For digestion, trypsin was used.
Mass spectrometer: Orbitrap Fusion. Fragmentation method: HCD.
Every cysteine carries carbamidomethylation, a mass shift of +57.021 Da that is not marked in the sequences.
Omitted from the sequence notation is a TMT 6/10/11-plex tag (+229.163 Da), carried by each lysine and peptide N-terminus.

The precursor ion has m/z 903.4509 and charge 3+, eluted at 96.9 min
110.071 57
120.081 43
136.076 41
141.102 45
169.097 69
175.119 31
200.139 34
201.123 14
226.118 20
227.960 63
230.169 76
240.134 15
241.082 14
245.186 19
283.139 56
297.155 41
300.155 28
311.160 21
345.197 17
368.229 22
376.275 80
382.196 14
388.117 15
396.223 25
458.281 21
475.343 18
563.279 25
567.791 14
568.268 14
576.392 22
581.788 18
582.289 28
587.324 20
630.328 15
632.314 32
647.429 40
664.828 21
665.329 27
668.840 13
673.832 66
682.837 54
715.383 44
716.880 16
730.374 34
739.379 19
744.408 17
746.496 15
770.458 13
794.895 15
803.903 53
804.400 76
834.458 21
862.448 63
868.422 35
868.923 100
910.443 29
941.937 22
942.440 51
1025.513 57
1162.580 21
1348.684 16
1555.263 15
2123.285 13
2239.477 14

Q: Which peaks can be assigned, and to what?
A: {"y2": 245.186, "b1": 345.197, "b2": 458.281, "b3": 587.324, "b4": 715.383, "b5": 862.448, "b6": 1025.513, "b7": 1162.580, "b7²⁺": 581.788, "b8²⁺": 632.314, "b9²⁺": 682.837, "b10²⁺": 739.379, "b11²⁺": 803.903, "b12²⁺": 868.422, "b13²⁺": 941.937, "b9-H2O²⁺": 673.832, "b10-H2O²⁺": 730.374, "b11-H2O²⁺": 794.895, "a5": 834.458, "internal PAN": 283.139, "internal IAD": 300.155, "internal PANI": 396.223, "internal PANIAD": 582.289, "immonium H": 110.071, "immonium F": 120.081, "immonium Y": 136.076, "cleaved tag": 230.169, "b11²⁺ iso1": 804.400}

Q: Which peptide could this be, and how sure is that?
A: DIEQFYHTTIEEM[Oxidation]PANIADLI - 99%